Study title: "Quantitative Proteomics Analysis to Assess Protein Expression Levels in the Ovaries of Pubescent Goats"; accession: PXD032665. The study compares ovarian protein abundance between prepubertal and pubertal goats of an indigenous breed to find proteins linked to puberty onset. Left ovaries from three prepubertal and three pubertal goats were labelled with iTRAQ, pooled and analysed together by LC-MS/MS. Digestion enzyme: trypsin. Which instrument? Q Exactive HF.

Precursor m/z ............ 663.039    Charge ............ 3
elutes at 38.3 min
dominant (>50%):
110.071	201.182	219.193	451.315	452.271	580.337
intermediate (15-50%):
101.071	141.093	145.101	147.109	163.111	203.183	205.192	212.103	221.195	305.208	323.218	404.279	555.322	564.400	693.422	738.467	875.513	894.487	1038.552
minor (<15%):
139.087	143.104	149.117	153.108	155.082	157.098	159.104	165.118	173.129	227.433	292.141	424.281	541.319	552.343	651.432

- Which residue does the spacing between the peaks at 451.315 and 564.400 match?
  A difference of 113.085 is observed; it matches leucine or isoleucine (L/I), residue mass 113.084.

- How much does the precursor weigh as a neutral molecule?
  Using (m/z − 1.00728) × 3, the mass is 1986.095 Da.

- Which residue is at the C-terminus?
  It is lysine (K).

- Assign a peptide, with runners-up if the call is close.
    [iTRAQ8plex]-FQLSNSGPNSSLK[iTRAQ8plex]: very high

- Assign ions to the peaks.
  {"101.071": "imm Q", "424.281": "a1", "451.315": "y1", "552.343": "a2", "564.400": "y2", "580.337": "b2", "651.432": "y3", "693.422": "b3", "738.467": "y4", "894.487": "b5", "1038.552": "b7"}

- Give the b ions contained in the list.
  b2, b3, b5 and b7.

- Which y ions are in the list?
  y1, y2, y3 and y4.